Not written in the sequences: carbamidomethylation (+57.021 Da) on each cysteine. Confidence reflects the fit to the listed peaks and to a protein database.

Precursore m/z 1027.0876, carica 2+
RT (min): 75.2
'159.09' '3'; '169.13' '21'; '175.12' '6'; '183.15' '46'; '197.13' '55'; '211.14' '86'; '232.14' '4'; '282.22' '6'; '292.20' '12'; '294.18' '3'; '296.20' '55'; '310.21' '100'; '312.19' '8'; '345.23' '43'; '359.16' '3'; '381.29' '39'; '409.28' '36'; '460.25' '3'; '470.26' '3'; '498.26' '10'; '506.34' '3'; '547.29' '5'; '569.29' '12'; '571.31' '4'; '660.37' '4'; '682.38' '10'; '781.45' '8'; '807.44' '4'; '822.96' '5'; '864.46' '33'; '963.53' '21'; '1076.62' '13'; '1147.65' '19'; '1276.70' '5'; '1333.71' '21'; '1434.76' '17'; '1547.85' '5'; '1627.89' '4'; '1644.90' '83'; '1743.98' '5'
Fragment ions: 310.21 -> b3, 211.14 -> b2, 1644.90 -> y16, 197.13 -> int PV, 296.20 -> int PVV, 183.15 -> a2, 345.23 -> y3, 381.29 -> a4, 409.28 -> b4, 864.46 -> y8, 1333.71 -> y13, 963.53 -> y9, 169.13 -> int PV-CO, 1147.65 -> y11, 1434.76 -> y14, 1076.62 -> y10, 292.20 -> b3-H2O, 569.29 -> int PITGEA, 498.26 -> int PITGE, 312.19 -> int PIT, 282.22 -> a3, 175.12 -> y1, 547.29 -> y5, 1276.70 -> y12, 822.96 -> y16++, 1547.85 -> y15, 1743.98 -> y17, 232.14 -> y2, 660.37 -> y6, 807.44 -> y7, 359.16 -> int TGEA, 506.34 -> b5, 460.25 -> y4, 294.18 -> int PIT-H2O
Candidate: LPVVPITGEALVGFLSDLGR
Probability: 0.99
Formula: C95H157N23O27; Theoretical neutral mass: 2052.1619 Da; Bonds covered: 18 of 19; Protein match: Retinal-specific phospholipid-transporting ATPase ABCA4 (ABCA4, P78363); Protein positions: 1566-1585; Precursor neutral mass: 2052.161 Da

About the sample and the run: The sample analysed here came from Homo sapiens. Sample conditions: clinical group: histologically normal; time: adult; material: retina; extract: SDS-PAGE gel protein fractionation; method: gel fractionation, LTQ Orbitrap Velos; fraction: 02. Peptides were produced with trypsin as the protease. Fragmentation type: HCD.